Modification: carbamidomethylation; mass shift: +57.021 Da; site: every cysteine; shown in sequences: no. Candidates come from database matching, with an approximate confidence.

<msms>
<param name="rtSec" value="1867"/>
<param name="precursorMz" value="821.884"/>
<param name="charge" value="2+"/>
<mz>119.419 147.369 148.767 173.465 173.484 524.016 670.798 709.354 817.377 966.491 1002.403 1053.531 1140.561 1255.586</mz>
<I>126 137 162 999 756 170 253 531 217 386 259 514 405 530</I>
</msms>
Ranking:
- GTASADSSGSLGSISSMK - probable
Formula: C64H111N19O29S
Theoretical neutral mass: 1641.7516 Da
Share of listed intensity explained: 43%
Protein: Membrane transporter (SJAG_02780, B6K158)
Position in protein: 43-60
Taxon: Schizosaccharomyces japonicus
Neutral mass: 1641.753 Da
Order not shown by the fragments: G1-A5, G9-L11, G12-K18
Labelled peaks:
y7	709.35
y13	1255.59
y11	1053.53
y12	1140.56
y10	966.49

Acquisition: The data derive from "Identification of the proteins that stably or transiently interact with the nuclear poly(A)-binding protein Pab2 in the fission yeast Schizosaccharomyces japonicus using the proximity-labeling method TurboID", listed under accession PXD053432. The sample analysed here came from Schizosaccharomyces japonicus. The study asks which proteins stably or transiently associate with the nuclear poly(A)-binding protein Pab2 in fission yeast Schizosaccharomyces japonicus, as part of work on Pab2's role in centromeric heterochromatin. Biotinylated proteins from a strain expressing Pab2-TurboID were compared with those from the untagged parental strain. Sample details: material: vegetative cells; genotype: Pab2-TurboID fusion; treatment: bait: Pab2-TurboID proximity labeling; extract: streptavidin enrichment of biotinylated proteins. Proteolytic enzyme: trypsin. Peptides were fragmented with HCD and the spectra were recorded on Orbitrap Fusion.